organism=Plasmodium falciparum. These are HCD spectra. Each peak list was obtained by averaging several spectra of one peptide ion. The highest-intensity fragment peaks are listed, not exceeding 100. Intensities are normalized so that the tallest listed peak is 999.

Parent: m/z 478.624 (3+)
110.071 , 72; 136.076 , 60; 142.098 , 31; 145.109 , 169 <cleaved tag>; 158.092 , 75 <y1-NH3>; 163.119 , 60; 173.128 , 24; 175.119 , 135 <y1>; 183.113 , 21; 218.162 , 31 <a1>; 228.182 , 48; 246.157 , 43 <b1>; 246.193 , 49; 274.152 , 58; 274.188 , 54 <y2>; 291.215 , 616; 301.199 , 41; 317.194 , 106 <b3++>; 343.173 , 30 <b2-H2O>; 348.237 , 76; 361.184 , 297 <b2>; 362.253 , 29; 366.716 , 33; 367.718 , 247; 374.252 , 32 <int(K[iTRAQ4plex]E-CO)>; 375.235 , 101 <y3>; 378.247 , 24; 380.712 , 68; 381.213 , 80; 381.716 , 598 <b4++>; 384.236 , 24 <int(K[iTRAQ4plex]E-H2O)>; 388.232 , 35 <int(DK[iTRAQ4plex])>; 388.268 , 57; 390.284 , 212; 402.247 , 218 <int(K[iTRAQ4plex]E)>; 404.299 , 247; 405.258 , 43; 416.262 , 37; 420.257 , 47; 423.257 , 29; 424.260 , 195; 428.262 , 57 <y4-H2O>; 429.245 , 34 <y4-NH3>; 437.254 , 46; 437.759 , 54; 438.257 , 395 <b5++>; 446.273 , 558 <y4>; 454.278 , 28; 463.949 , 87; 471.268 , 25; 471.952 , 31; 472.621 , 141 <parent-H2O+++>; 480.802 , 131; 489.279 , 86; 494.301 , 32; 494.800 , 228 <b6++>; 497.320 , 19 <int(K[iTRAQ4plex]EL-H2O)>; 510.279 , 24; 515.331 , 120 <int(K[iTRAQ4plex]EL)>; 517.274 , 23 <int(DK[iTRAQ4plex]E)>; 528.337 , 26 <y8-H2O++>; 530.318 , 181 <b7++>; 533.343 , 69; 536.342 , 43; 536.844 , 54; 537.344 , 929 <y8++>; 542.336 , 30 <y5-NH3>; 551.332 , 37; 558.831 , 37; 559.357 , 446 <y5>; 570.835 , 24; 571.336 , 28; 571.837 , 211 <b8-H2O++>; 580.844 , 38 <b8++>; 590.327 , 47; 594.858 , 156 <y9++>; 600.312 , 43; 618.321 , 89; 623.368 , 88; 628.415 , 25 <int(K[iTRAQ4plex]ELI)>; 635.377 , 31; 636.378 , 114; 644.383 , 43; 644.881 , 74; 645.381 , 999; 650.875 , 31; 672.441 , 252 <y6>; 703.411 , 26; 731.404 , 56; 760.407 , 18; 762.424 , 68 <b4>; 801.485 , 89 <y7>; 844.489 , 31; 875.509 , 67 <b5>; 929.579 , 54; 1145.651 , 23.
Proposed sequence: [iTRAQ4plex]-TDK[iTRAQ4plex]ELIATVR, 99%
Formula: C57[13C]6H112N16[15N]2O19 | Calculated mass: 1432.8493 Da | Order not fixed by the main ion series: none